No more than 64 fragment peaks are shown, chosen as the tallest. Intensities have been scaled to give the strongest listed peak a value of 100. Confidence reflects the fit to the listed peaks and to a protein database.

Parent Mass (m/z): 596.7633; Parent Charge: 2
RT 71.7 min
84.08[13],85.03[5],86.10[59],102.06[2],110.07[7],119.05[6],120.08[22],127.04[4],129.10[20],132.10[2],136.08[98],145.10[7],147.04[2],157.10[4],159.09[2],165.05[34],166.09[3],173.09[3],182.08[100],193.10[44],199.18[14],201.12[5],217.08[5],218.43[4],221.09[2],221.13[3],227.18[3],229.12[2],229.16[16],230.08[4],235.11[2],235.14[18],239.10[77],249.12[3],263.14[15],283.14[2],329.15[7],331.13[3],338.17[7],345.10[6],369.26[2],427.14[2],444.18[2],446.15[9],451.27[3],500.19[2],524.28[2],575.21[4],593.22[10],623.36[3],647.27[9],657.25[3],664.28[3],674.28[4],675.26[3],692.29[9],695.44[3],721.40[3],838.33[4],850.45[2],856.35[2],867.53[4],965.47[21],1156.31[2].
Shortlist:
1) FTDNDVYVGY | confident, 99%
Formula: C55H73N11O19
Precursor mass error: +3.0 ppm
Bonds covered: 6 of 9
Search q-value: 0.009
From protein: Heat shock 70 kDa protein 13 (HSPA13, P48723)
Residues: 73-82
Taxon: Homo sapiens
Observed mass: 1191.512 Da
Residues the ladder does not order: F1-T2, D3-D5
Annotated peaks: immonium F = 120.08 | internal VG-CO = 129.10 | immonium Y = 136.08 | internal VG = 157.10 | y1 = 182.08 | internal TD = 217.08 | y2-H2O = 221.09 | a2 = 221.13 | internal DN = 230.08 | internal VY-CO = 235.14 | y2 = 239.10 | b2 = 249.12 | internal VY = 263.14 | internal NDV = 329.15 | internal TDN = 331.13 | y3 = 338.17 | internal DND = 345.10 | internal DNDV = 444.18 | internal TDND = 446.15 | b5-H2O = 575.21 | b5 = 593.22 | b6-H2O = 674.28 | b6-NH3 = 675.26 | b6 = 692.29 | b7-NH3 = 838.33

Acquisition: The sample originates from Homo sapiens. Sample conditions: extract: MHC class I immunoprecipitated peptides. Prep note: protease digestion skipped. Recorded on orbitrap.